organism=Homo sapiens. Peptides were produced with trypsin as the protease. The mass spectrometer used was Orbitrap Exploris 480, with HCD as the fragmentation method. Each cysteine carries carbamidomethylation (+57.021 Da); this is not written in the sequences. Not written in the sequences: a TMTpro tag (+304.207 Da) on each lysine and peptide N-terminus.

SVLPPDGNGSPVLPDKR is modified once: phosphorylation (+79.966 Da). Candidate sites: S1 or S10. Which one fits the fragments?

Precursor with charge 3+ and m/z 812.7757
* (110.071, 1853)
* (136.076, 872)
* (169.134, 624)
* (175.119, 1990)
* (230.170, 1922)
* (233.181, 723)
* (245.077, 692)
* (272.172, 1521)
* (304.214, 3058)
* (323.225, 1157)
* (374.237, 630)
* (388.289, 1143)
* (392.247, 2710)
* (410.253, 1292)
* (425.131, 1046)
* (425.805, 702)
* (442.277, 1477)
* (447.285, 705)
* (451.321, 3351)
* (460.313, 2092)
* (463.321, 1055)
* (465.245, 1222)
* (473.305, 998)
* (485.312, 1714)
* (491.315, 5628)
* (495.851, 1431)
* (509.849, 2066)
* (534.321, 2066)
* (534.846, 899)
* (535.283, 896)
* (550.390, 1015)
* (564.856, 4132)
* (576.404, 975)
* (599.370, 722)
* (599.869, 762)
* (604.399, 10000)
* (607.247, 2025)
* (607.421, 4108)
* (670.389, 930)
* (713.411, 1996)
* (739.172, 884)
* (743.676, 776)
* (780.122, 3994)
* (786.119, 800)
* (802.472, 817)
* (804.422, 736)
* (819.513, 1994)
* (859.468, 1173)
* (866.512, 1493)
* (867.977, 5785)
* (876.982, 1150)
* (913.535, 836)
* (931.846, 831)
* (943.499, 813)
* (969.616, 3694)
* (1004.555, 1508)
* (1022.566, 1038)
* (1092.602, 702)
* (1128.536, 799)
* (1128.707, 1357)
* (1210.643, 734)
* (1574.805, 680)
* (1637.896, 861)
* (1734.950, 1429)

Judged by b1 at 392.247, b2 at 491.315 and b3 at 604.399, the fit is to S10 and not to S1. The modification is placed on S10, which gives SVLPPDGNGS(ph)PVLPDKR.

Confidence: near certain, 99%
Matched peaks:
| m/z | ion |
|---|---|
| 604.40 | b3 |
| 867.98 | y14-H3PO4++ |
| 491.32 | b2 |
| 564.86 | y7++ |
| 607.42 | y2 |
| 780.12 | parent-H3PO4+++ |
| 304.21 | y2++ |
| 392.25 | b1 |
| 713.41 | y11-H3PO4++ |
| 175.12 | y1 |
| 1734.95 | y14-H3PO4 |
| 1128.71 | y7 |
| 410.25 | y4++ |
| 463.32 | a2 |
| 473.31 | b2-H2O |
| 576.40 | a3 |
| 1637.90 | y13-H3PO4 |
| 913.54 | b6 |
| 802.47 | y4-NH3 |
| 599.87 | y8-H3PO4++ isotope |
| 1210.64 | b10-H3PO4 |
| 599.37 | y8-H3PO4++ |